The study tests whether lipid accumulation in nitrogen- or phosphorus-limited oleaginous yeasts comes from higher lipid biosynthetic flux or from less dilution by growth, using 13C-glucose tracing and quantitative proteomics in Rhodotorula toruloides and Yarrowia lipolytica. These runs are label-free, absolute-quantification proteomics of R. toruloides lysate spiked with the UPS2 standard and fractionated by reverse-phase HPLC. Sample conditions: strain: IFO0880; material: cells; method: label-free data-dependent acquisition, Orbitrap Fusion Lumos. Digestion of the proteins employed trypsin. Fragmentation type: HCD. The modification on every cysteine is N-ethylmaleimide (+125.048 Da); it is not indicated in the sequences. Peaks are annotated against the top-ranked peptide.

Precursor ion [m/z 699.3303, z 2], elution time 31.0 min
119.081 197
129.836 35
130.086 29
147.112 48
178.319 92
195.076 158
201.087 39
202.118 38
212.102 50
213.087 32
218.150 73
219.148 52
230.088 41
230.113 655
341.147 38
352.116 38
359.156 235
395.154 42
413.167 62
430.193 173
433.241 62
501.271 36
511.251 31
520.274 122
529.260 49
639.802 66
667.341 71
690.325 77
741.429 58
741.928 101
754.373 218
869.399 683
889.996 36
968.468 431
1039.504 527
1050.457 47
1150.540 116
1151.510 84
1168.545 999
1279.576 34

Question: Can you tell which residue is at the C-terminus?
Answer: That is lysine (K).

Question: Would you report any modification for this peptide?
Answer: Negative.

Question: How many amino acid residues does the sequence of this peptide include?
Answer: It contains 13 residues.

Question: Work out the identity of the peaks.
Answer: 147.112 (y1+), 218.150 (y2+), 433.241 (y4+), 520.274 (y5+), 667.341 (y6+), 754.373 (y7+), 869.399 (y8+), 968.468 (y9+), 1039.504 (y10+), 1168.545 (y11+), 230.113 (b2+), 359.156 (b3+), 430.193 (b4+), 529.260 (b5+), 130.086 (y1-NH3+), 1150.540 (y11-H2O+), 1279.576 (y12-NH3+), 639.802 (y12-H2O++), 212.102 (b2-H2O+), 213.087 (b2-NH3+), 341.147 (b3-H2O+), 413.167 (b4-NH3+), 511.251 (b5-H2O+), 202.118 (a2+), 690.325 (parent-H2O++), 201.087 (int(EA))

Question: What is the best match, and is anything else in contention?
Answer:
- TQEAVDSFSSQAK	99%

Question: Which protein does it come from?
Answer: RHTO0S13e03862g1_1 (RHTO0S_13e03862g, A0A061BGC0, Rhodotorula toruloides), residues 198 to 210 (shared; other genes: 2).

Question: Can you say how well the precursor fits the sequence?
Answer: Using the theoretical m/z of 699.3308, one obtains an error of -0.7 ppm.

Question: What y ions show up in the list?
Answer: y1, y2, y4, y5, y6, y7, y8, y9, y10 and y11.